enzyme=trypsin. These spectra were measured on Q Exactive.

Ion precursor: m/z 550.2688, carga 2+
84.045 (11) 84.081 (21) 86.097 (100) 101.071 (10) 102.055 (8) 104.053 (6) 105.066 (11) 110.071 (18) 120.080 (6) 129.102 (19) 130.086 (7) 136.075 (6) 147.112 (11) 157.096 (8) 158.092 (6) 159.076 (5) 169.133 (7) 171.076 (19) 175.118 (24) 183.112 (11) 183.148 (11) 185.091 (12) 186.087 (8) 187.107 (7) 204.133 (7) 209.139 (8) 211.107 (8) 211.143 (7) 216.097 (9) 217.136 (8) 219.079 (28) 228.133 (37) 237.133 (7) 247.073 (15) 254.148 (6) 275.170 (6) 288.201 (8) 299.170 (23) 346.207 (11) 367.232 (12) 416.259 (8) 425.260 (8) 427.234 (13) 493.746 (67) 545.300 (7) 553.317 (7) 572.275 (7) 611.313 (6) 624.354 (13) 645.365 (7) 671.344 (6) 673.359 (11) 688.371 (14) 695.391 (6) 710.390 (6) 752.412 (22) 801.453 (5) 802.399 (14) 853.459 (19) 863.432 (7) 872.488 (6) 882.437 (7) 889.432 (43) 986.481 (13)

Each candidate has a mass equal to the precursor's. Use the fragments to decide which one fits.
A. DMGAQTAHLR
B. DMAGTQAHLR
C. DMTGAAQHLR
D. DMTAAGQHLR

DMTGAAQHLR (C).

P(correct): 99%
Ion assignments: 84.045 = imm(Q-NH3); 86.097 = imm(L/I); 101.071 = imm(Q); 104.053 = imm(M); 110.071 = imm(H); 158.092 = y1-NH3; 175.118 = y1; 219.079 = a2; 247.073 = b2; 288.201 = y2; 425.260 = y3; 427.234 = y8 2+; 553.317 = y4; 624.354 = y5; 695.391 = y6; 752.412 = y7; 853.459 = y8